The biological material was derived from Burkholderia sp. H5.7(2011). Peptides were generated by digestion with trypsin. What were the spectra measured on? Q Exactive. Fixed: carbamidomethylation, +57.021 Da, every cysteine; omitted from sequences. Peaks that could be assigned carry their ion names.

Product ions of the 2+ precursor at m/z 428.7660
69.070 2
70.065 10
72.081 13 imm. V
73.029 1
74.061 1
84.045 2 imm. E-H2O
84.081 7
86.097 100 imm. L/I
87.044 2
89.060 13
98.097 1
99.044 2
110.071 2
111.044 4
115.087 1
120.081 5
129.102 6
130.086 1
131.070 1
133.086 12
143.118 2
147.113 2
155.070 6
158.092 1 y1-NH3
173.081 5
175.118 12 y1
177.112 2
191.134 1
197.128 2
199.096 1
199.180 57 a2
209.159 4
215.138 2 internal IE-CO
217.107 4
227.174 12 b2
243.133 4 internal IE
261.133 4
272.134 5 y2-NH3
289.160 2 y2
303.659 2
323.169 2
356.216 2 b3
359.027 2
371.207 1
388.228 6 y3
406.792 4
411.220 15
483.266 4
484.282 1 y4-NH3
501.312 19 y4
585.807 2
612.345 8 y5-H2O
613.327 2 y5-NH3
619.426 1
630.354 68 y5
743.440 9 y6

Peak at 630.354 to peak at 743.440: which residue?
They sit 113.086 apart, and that matches leucine or isoleucine (L/I) (residue mass 113.084).

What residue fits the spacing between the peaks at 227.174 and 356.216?
The observed gap, 129.042, agrees with the residue mass of glutamate (E), 129.043.

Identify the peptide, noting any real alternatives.
LIELVNR
Conf.: near certain, 98%
Other candidates: -

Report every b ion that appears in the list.
b2 and b3.

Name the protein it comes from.
Uncharacterized protein (WT26_13320, A0A1B4PSL2, Burkholderia cepacia), residues 380 to 386; number of other genes with the same peptide: 16.

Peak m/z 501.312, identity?
m/z 501.312 = y4; the last 4 residues (LVNR), charge 1+.